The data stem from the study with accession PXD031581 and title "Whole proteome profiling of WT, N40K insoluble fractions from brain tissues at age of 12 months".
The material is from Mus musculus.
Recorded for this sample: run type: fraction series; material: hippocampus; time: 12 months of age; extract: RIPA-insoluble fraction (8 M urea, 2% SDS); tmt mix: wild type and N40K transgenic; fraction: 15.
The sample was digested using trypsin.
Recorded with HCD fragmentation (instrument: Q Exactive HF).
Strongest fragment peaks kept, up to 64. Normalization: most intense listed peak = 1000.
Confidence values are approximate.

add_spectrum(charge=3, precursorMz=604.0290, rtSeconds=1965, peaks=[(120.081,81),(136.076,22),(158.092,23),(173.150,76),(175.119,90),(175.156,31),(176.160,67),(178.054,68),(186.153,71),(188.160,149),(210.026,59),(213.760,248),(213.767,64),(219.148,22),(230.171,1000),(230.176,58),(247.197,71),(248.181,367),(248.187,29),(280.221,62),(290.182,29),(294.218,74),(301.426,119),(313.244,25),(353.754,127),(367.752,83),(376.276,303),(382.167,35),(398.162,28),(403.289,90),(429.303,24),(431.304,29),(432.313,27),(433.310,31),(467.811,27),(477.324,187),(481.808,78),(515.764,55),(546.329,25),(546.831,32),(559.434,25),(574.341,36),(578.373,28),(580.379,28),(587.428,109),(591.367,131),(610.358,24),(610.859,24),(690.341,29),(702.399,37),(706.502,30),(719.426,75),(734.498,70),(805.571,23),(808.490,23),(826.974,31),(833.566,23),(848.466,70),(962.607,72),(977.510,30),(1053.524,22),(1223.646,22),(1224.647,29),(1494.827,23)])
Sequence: (tmt)-K(tmt)FVEEQNTK(tmt)
Probability: 99%
Formula: C73[13C]12H139N16[15N]3O23; Monoisotopic mass: 1809.0605 Da; Precursor mass error: +2.6 ppm; Intensity explained: 53%; Bonds covered: 8 of 8; Residues whose order the peaks leave open: none
Interpreted peaks: 120.081: imm F, 230.171: intact tag, 294.218: b1^2+, 367.752: b2^2+, 376.276: y1, 477.324: y2, 481.808: b4^2+, 546.329: b5^2+, 546.831: b5^2+ iso1, 559.434: a1, 574.341: y3-NH3, 587.428: b1, 591.367: y3, 610.358: b6^2+, 610.859: b6^2+ iso1, 702.399: y4-NH3, 706.502: a2, 719.426: y4, 734.498: b2, 805.571: a3, 833.566: b3, 848.466: y5, 962.607: b4, 977.510: y6, 1223.646: y8, 1224.647: y8 iso1